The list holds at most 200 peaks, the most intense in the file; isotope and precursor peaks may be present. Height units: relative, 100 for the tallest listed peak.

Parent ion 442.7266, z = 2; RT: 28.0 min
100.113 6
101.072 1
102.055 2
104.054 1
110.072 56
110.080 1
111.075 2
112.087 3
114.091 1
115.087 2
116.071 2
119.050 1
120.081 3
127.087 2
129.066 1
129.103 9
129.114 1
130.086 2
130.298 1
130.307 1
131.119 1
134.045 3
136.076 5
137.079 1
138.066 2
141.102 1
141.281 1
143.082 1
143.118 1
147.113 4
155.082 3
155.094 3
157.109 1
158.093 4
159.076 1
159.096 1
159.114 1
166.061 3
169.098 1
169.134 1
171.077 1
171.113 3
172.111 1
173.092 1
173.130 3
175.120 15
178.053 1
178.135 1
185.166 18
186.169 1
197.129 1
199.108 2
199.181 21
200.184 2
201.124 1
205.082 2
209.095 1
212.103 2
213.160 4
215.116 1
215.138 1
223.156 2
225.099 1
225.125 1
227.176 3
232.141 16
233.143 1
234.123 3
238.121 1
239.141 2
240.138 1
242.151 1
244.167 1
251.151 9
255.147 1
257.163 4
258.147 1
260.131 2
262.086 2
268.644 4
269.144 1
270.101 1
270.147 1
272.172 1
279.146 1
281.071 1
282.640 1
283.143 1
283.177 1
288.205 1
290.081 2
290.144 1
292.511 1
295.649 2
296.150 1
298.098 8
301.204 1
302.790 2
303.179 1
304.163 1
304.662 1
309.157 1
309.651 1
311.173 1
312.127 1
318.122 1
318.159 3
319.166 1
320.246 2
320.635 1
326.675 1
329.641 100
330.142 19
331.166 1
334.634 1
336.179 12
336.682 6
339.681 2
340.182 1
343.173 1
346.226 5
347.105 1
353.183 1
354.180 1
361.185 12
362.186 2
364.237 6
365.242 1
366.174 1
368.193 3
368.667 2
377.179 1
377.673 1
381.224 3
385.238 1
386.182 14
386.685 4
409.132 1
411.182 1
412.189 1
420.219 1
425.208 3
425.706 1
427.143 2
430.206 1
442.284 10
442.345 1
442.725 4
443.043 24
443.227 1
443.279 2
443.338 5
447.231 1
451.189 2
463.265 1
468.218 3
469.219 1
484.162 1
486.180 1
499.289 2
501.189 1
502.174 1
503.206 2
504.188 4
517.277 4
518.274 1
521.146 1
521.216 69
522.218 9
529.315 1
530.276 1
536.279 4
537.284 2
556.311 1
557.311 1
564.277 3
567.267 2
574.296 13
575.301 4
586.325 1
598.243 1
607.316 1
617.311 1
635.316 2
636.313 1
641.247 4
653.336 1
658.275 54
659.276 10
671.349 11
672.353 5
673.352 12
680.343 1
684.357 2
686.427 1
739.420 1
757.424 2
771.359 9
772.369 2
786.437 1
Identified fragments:
175.120: y_1
232.141: y_2
361.185: y_3
521.216: y_4
658.275: y_5
329.641: y_5²⁺
771.359: y_6
386.182: y_6²⁺
227.176: b_2
364.237: b_3
157.109: y_1-H2O
158.093: y_1-NH3
215.116: y_2-NH3
343.173: y_3-H2O
503.206: y_4-H2O
504.188: y_4-NH3
641.247: y_5-NH3
320.635: y_5-H2O²⁺
377.179: y_6-H2O²⁺
377.673: y_6-NH3²⁺
346.226: b_3-H2O
199.181: a_2
442.725: precursor²⁺
223.156: LH-CO internal
251.151: LH internal
262.086: C[Carbamidomethyl]E-CO internal
270.101: HC[Carbamidomethyl]-CO internal
290.081: C[Carbamidomethyl]E internal
298.098: HC[Carbamidomethyl] internal
347.105: C[Carbamidomethyl]EG internal
409.132: HC[Carbamidomethyl]E-H2O internal
411.182: LHC[Carbamidomethyl] internal
427.143: HC[Carbamidomethyl]E internal
484.162: HC[Carbamidomethyl]EG internal
102.055: immonium E
110.072: immonium H
112.087: immonium R-NH3
129.114: immonium R
111.075: immonium H+i
159.096: y_1-NH3+i
200.184: a_2+i
233.143: y_2+i
330.142: y_5²⁺+i
362.186: y_3+i
365.242: b_3+i
386.685: y_6²⁺+i
412.189: LHC[Carbamidomethyl] internal+i
443.227: precursor²⁺+i
522.218: y_4+i
659.276: y_5+i
772.369: y_6+i
Ranked matches: {"LLHC[Carbamidomethyl]EGR": "firm, 99%"}
PTMs: carbamidomethylation on C4
Chemical formula: C36H61N13O11S
Precursor mass error: +5.9 ppm
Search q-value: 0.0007
Precursor neutral mass: 883.439 Da
Specificity: one end was not made by the enzyme
Residues whose order the peaks leave open: none

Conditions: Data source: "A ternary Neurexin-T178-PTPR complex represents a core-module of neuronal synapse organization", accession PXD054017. Species in the dataset: Mus musculus and Rattus norvegicus. Proteins were proteolysed with trypsin. Frag. method: HCD.